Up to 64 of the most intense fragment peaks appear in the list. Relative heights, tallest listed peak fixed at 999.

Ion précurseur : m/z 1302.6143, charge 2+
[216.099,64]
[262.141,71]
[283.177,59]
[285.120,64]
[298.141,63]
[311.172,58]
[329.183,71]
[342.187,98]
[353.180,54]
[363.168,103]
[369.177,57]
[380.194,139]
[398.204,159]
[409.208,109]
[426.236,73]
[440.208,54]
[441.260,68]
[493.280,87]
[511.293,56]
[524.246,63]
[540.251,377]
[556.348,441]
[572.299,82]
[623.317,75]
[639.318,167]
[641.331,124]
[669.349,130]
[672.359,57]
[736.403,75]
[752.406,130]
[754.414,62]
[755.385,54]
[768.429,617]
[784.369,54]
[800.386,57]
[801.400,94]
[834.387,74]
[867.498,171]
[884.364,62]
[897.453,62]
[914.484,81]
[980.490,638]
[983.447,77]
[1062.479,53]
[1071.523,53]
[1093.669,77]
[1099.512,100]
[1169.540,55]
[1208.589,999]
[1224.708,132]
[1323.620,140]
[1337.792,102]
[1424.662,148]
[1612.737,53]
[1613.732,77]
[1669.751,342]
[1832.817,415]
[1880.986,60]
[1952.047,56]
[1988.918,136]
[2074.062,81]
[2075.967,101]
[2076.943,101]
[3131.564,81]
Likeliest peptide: GGTISISGVYGGMTDPMPMLVMFDK
Reliability: 99%
Runners-up: none
Monoisotopic mass: 2603.2144 Da
Error: -0.1 ppm
Intensity explained: 54%
Backbone bonds with an ion: 16 of 24
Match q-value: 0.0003
From protein: Formaldehyde dismutase (fdm1, A0ABY3YVS7)
Protein's organism: Streptomyces rimosus
Order taken from the database: G1-T3, S5-I6, G8-V9, G12-M13, P16-M17, P18-M19, D24-K25
Identified fragments: {"b3": 216.099, "y2": 262.141, "b4-H2O": 311.172, "b4": 329.183, "internal PML": 342.187, "b5-H2O": 398.204, "y3": 409.208, "b6-H2O": 511.293, "y4": 540.251, "internal PMLVM": 572.299, "y5": 639.318, "internal PMPMLV": 669.349, "y6": 752.406, "b9-H2O": 754.414, "y8": 980.490, "y10": 1208.589, "y11": 1323.620, "y12": 1424.662, "y14": 1612.737, "y14 13C": 1613.732, "y15": 1669.751, "y16": 1832.817, "y18": 1988.918, "y19": 2075.967}

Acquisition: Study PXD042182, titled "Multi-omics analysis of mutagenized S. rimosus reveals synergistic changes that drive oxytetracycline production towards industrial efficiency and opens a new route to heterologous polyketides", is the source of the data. The sample analysed here came from Streptomyces rimosus subsp. rimosus. The sample: material: cells. Proteins were subjected to digestion with trypsin. Which instrument? Q Exactive HF. Note that fragments of known charge are reported as if singly charged.